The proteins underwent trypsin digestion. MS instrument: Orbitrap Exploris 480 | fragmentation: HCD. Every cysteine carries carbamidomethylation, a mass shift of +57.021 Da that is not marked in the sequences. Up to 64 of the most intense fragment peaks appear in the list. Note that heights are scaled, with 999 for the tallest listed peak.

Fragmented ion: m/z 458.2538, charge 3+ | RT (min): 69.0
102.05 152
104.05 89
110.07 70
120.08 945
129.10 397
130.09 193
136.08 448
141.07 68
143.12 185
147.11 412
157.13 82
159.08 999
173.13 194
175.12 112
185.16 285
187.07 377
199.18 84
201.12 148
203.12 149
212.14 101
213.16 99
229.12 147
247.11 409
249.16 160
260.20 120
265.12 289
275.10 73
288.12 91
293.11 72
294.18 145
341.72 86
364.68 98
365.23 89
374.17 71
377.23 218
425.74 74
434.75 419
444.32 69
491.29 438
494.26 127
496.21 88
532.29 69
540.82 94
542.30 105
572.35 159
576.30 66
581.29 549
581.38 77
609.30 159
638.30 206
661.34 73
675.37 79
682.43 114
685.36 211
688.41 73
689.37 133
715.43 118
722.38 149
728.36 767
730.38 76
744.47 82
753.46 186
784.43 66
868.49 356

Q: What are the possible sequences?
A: EYVLDATHAILK
Posterior probability: 99%
Also possible: -

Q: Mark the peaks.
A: 102.05 a1; 110.07 immonium H; 129.10 y1-H2O; 130.09 y1-NH3; 136.08 immonium Y; 147.11 y1; 260.20 y2; 265.12 a2; 275.10 b2-H2O; 288.12 internal DAT; 293.11 b2; 341.72 y6++; 374.17 b3-H2O; 377.23 y7++; 425.74 y8-H2O++; 434.75 y8++; 444.32 y4; 491.29 y9++; 540.82 y10++; 581.38 y5; 682.43 y6; 753.46 y7; 868.49 y8

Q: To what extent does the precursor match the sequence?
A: Using the theoretical m/z of 458.2539, one obtains an error of -0.2 ppm.

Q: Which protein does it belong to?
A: Putative transcriptional regulatory protein RprY (HMPREF2531_00175, A0A139LVB2, Bacteroides intestinalis), residues 141 to 152 (shared; other genes: 3).

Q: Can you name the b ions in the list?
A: b2.

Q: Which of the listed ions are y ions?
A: y1, y2, y4, y5, y6, y7, y8, y9 and y10.